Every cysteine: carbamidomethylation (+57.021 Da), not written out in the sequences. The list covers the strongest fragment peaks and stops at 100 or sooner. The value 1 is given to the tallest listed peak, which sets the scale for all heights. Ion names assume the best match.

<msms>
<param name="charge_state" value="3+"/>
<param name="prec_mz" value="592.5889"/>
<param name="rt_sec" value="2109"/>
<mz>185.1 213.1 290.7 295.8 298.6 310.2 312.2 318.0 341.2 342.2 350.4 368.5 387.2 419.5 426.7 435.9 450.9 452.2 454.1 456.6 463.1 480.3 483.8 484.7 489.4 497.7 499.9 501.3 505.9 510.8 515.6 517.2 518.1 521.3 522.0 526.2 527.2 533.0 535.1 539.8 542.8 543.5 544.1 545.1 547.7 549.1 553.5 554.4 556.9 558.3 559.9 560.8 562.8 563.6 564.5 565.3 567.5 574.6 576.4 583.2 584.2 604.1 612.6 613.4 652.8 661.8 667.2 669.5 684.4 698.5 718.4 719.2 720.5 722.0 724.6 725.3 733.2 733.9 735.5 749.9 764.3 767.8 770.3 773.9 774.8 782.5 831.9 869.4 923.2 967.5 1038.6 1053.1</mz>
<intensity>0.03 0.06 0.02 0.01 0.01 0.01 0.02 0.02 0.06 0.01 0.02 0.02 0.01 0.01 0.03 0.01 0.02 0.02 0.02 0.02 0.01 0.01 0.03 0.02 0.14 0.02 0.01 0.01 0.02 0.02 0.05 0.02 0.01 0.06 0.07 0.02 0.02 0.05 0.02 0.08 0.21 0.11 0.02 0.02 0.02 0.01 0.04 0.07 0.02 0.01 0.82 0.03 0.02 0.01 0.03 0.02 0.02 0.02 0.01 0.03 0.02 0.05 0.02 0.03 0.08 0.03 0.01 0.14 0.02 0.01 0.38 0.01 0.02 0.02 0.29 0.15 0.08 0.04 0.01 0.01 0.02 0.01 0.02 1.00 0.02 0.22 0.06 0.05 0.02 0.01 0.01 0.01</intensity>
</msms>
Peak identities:
y10^2+ 661.8
y11^2+ 718.4
y12^2+ 782.5
y13^2+ 831.9
b2 213.1
b3 341.2
b8^2+ 521.3
y12-H3PO4^3+ 489.4
a2 185.1
precursor-H3PO4^3+ 559.9
Possible identities:
1. IVQIEQY(+79.97)SGAS(+79.97)QHR | low
2. IVQIEQYS(+79.97)GAS(+79.97)QHR | very low
3. IVQIEQY(+79.97)S(+79.97)GASQHR | very low
The fragments leave the site open.
From protein: Intermembrane lipid transfer protein VPS13B (Vps13b, Q80TY5); Protein positions: 1779-1792; Neutral mass: 1774.745 Da

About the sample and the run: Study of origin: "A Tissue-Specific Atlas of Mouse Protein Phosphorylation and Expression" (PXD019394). Species: Mus musculus. Proteins were proteolysed with trypsin. Instrument: LTQ Orbitrap, CID. Fragments were measured at unit resolution, so match them within 0.5 m/z.